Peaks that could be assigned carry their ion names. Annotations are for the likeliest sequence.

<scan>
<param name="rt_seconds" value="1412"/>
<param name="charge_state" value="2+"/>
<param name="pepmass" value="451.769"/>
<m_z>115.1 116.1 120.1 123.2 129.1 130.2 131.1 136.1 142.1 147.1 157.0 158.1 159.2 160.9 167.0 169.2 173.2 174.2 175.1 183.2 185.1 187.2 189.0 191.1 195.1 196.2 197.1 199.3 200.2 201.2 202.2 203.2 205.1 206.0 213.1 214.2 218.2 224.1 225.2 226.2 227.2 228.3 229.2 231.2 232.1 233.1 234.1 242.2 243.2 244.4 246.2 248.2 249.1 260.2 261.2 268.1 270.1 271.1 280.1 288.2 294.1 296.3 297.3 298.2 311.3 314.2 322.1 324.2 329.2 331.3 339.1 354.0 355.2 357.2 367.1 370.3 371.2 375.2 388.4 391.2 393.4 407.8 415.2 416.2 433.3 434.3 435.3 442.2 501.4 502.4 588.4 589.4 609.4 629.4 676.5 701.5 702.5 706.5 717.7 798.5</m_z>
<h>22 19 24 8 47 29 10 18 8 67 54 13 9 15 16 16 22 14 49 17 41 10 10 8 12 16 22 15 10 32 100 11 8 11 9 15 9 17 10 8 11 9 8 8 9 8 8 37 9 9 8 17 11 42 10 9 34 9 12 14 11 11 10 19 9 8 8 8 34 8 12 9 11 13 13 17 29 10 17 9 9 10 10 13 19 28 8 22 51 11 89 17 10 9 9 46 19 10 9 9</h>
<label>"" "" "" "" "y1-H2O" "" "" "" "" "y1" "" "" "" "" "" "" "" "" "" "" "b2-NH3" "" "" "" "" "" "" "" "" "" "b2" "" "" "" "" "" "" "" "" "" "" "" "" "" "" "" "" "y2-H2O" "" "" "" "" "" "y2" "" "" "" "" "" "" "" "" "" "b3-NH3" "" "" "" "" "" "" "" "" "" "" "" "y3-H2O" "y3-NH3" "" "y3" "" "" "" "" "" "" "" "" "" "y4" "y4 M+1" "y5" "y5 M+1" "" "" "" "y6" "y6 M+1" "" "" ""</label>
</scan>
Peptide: SNLSLQIK (prob. 99%)
Molecular formula: C39H71N11O13; Monoisotopic mass: 901.5233 Da; Matched intensity: 36%; Backbone bonds with an ion: 6 of 7; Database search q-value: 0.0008; Precursor neutral mass: 901.523 Da; Residues whose order the peaks leave open: S1-N2

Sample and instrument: Sample: Buchnera aphidicola str. APS (Acyrthosiphon pisum). Buchnera cells isolated from pea aphids, lysed (lysozyme, EDTA, Triton, DNase), pH 10, 5000g spins, 30,000g pellet in TET buffer; SDS-PAGE bands excised; C18 nanoLC-MS/MS on Orbitrap Fusion, HCD; SEQUEST/Proteome Discoverer. Recorded for this sample: strain: APS (symbiont of Acyrthosiphon pisum); material: Buchnera cells isolated from pea aphids; host: Acyrthosiphon pisum line LSR1, 4th instar. Protease for the digest: trypsin. The instrument used was Orbitrap Fusion. MS2 resolution: low (0.5 m/z tolerance).